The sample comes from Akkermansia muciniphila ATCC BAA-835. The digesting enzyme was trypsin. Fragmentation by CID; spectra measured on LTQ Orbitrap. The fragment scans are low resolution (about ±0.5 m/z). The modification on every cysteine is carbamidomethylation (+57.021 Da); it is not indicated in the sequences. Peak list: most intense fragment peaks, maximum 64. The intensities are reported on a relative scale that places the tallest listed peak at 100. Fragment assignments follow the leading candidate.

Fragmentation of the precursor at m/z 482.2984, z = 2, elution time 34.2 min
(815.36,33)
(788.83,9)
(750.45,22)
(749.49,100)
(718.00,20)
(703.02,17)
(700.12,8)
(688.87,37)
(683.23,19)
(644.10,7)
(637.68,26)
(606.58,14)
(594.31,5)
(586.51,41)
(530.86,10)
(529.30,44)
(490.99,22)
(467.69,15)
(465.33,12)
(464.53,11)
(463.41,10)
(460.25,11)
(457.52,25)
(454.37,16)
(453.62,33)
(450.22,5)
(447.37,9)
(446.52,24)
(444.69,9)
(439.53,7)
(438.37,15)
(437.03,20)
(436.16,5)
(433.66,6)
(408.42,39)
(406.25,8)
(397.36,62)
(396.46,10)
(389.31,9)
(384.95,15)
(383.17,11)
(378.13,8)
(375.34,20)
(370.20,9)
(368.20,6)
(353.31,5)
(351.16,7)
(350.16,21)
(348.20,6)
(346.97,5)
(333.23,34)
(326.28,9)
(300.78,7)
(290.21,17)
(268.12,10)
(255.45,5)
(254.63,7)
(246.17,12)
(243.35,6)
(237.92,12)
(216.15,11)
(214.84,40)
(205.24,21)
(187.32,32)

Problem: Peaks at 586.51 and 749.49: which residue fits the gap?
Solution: Peak-to-peak difference 162.98; matches tyrosine (Y), residue mass 163.06.

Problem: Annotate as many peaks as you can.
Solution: 246.17 y2+, 529.30 y5+, 586.51 y6+, 749.49 y7+, 375.34 y7++, 214.84 b2+, 378.13 b3+, 187.32 a2+, 350.16 a3+, 750.45 y7+ isotope

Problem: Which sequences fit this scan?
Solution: TLYGIIGVK
Match probability: 95%
Not ruled out: none close

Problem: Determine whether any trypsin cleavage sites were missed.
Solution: It has none.

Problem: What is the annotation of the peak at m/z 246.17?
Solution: The ion observed at m/z 246.17 is y2+. It represents the last 2 residues (VK), charge 1+.